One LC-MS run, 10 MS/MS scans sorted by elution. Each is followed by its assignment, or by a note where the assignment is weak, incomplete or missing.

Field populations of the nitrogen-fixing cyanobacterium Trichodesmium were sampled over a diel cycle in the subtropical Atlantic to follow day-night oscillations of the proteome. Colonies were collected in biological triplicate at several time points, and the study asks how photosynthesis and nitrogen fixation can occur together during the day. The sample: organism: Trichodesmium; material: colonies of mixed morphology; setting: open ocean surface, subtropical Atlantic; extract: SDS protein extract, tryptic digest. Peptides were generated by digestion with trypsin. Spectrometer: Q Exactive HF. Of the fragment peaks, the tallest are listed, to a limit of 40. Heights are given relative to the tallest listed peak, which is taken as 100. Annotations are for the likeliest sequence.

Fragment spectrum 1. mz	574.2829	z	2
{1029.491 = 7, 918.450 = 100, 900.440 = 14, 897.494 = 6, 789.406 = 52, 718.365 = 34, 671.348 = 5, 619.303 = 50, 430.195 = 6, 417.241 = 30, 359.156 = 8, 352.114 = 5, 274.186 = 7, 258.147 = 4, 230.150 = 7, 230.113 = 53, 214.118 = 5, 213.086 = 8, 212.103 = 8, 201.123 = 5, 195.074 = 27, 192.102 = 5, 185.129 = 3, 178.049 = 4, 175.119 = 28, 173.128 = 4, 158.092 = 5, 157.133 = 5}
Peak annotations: {"175.119": "y1", "417.241": "y3", "619.303": "y5", "718.365": "y6", "789.406": "y7", "918.450": "y8", "230.113": "b2", "359.156": "b3", "430.195": "b4", "158.092": "y1-NH3", "900.440": "y8-H2O", "1029.491": "y9-NH3", "212.103": "b2-H2O", "213.086": "b2-NH3", "258.147": "int. AVS"}
Sequences that fit: {"TQEAVSDLER": "near certain, 99%"}
Modified residues: none
Calculated monoisotopic mass: 1146.5517 Da
Bonds covered: 6 of 9

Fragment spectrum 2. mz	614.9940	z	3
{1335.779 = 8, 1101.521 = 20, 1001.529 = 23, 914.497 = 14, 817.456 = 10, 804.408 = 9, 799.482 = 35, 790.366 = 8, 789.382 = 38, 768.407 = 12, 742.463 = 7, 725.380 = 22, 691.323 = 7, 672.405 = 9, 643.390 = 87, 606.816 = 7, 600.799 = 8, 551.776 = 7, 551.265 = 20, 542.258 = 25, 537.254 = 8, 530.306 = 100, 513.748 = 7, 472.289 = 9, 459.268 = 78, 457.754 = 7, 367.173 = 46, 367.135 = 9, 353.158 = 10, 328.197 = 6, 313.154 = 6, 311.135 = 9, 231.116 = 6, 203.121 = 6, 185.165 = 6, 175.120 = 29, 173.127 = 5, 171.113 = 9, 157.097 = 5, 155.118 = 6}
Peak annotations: {"175.120": "y1", "459.268": "y5", "530.306": "y6", "643.390": "y7", "742.463": "y8", "799.482": "y9", "231.116": "b2", "789.382": "b7", "1101.521": "b11", "551.265": "b11++", "600.799": "b12++", "328.197": "y3-NH3", "725.380": "b7-CH4SO", "513.748": "b10-H2O++", "542.258": "b11-H2O++", "203.121": "a2", "157.097": "int. GV", "171.113": "int. AV", "313.154": "int. ASPG"}
Sequences that fit: {"VMM[Oxidation]RPASPGTGVIAGGAVR": "likely, 65%", "VMM[Dioxidation]RPAAPGTGVIAGGAVR": "long shot, 20%", "anything else": "long shot, 15%"}
Different peptides fit this precursor.

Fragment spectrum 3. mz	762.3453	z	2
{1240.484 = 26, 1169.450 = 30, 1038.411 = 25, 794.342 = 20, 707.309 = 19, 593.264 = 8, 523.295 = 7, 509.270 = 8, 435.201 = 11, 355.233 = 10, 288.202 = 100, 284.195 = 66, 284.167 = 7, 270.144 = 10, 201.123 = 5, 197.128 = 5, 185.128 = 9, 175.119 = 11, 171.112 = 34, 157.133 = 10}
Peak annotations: {"435.201": "y3", "593.264": "y5", "707.309": "y6", "794.342": "y7", "1038.411": "y9", "1169.450": "y10", "1240.484": "y11", "171.112": "b2", "284.195": "b3", "355.233": "b4", "157.133": "int. LA-CO", "185.128": "int. LA"}
Sequences that fit: {"GILAMDESNGTC[Propionamide]NK": "likely, 75%", "anything else": "long shot, 25%"}

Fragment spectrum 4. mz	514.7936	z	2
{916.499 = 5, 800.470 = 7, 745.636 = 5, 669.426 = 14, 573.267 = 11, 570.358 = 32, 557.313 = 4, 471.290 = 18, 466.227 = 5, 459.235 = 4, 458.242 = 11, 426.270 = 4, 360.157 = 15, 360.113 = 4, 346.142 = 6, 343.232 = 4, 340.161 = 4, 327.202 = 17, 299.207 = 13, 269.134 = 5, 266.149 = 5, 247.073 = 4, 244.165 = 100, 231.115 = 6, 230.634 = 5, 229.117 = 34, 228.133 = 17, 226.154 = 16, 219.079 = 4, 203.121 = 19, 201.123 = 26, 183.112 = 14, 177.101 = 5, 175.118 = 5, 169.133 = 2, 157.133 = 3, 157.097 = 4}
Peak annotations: -
Sequences that fit: unidentified

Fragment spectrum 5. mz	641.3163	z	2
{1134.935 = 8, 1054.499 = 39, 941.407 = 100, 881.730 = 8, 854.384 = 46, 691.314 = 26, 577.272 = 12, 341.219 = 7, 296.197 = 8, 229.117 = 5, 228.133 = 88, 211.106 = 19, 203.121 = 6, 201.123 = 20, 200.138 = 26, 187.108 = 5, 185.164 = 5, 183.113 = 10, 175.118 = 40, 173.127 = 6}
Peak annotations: -
Sequences that fit: unassigned

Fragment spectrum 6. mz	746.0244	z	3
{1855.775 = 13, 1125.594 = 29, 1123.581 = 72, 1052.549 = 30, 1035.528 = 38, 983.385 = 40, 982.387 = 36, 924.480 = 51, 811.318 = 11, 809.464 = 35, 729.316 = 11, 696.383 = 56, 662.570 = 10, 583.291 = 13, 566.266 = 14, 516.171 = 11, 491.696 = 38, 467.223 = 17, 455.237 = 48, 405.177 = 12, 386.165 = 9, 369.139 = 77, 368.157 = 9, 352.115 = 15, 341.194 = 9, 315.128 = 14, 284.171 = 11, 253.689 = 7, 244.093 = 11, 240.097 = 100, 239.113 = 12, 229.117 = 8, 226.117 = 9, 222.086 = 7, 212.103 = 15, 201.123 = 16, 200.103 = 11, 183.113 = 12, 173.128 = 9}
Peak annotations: -
Sequences that fit: no peptide assigned

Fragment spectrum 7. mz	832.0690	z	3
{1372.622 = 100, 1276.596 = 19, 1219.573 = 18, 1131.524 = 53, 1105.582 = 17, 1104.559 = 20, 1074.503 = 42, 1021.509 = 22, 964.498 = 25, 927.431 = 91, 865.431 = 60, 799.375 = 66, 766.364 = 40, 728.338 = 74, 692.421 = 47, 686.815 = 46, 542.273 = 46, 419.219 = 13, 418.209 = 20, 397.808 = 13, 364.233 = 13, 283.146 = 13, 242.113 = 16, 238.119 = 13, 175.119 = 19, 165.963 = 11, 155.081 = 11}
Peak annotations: {"175.119": "y1", "542.273": "y4", "728.338": "y6", "799.375": "y7", "927.431": "y9", "1074.503": "y10", "1131.524": "y11", "1372.622": "y14", "686.815": "y14++", "364.233": "b3", "766.364": "b6", "865.431": "b7", "964.498": "b8", "1021.509": "b9", "1104.559": "b10-H2O", "155.081": "int. PG", "242.113": "int. PGS"}
Sequences that fit: {"LLHNC[Propionamide]NVVGTPGSGFGAAGEGYFR": "likely, 70%", "anything else": "long shot, 30%"}

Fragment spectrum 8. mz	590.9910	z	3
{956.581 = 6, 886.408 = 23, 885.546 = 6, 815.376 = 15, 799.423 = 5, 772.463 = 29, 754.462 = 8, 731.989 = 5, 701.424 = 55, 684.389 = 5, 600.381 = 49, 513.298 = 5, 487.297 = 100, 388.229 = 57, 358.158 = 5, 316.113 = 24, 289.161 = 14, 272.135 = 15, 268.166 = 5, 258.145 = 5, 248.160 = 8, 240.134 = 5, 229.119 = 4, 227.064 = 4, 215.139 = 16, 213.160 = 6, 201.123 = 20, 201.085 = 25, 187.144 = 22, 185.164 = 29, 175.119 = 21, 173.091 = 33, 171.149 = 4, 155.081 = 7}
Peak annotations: {"175.119": "y1", "289.161": "y2", "388.229": "y3", "487.297": "y4", "600.381": "y5", "701.424": "y6", "772.463": "y7", "885.546": "y8", "956.581": "y9", "201.085": "b2", "316.113": "b3", "815.376": "b7", "886.408": "b8", "272.135": "y2-NH3", "754.462": "y7-H2O", "173.091": "a2", "185.164": "int. LV-CO", "187.144": "int. TL-CO", "201.123": "int. DI-CO", "213.160": "int. LV", "215.139": "int. TL", "229.119": "int. DI", "240.134": "int. EK-H2O", "258.145": "int. EK", "358.158": "int. EDI"}
Sequences that fit: {"AEDIEKEALATLVVNR": "near certain, 99%"}
Modified residues: none
Calculated monoisotopic mass: 1769.9523 Da
Bonds covered: 11 of 15

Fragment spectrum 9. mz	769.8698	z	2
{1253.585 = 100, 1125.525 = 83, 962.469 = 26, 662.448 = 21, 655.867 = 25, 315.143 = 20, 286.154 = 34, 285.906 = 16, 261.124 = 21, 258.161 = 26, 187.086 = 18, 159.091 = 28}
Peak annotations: {"962.469": "y8", "1125.525": "y9", "1253.585": "y10", "286.154": "b2", "258.161": "a2", "315.143": "int. WQ", "159.091": "W immonium"}
Sequences that fit: {"VWQYYVSAIMEK with a sodium ion in place of a proton (+21.982 Da) (unlocalised)": "toss-up, 40%", "anything else": "toss-up, 60%"}

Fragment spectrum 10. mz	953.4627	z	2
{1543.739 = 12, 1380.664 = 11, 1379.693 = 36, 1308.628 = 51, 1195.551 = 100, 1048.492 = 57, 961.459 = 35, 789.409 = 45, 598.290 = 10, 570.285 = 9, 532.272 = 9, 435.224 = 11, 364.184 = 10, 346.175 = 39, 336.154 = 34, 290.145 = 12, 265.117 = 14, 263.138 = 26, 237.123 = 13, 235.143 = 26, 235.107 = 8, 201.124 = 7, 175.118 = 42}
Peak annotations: -
Sequences that fit: unassigned